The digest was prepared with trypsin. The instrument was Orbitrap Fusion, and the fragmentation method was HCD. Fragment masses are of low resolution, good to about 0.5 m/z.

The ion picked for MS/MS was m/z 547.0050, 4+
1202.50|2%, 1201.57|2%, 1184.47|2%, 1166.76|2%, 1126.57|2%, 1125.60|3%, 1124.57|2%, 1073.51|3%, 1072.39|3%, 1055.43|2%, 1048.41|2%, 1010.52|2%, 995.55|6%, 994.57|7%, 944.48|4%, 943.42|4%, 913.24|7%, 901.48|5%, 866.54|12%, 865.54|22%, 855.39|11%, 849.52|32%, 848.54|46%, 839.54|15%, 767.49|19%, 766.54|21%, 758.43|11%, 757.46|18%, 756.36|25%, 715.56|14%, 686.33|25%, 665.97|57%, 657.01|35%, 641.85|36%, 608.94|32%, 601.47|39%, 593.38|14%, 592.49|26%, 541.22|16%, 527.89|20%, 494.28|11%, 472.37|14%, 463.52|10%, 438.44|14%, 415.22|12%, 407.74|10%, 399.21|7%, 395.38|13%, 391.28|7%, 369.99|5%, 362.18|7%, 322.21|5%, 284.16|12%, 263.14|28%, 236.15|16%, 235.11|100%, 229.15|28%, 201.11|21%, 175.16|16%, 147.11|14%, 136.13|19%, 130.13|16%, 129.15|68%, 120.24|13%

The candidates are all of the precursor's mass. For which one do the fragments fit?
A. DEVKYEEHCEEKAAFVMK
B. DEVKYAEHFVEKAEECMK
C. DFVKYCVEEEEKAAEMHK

DFVKYCVEEEEKAAEMHK, labeled C.

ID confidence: firm, 99%
Fragment ions: 120.24 = imm F; 129.15 = y1-H2O; 136.13 = imm Y; 147.11 = y1; 235.11 = a2; 263.14 = b2; 284.16 = y2; 362.18 = b3; 407.74 = y7²⁺; 415.22 = y3; 472.37 = y8²⁺ or b4-H2O; 527.89 = y9-H2O²⁺; 592.49 = y10-H2O²⁺; 601.47 = y10²⁺; 608.94 = y15³⁺; 641.85 = y16³⁺; 657.01 = y11-H2O²⁺; 665.97 = y11²⁺; 686.33 = y6 or b11²⁺; 715.56 = y12²⁺; 756.36 = b6; 839.54 = y14-H2O²⁺; 848.54 = y14²⁺; 855.39 = b7; 943.42 = y8; 1055.43 = y9-NH3; 1072.39 = y9; 1201.57 = y10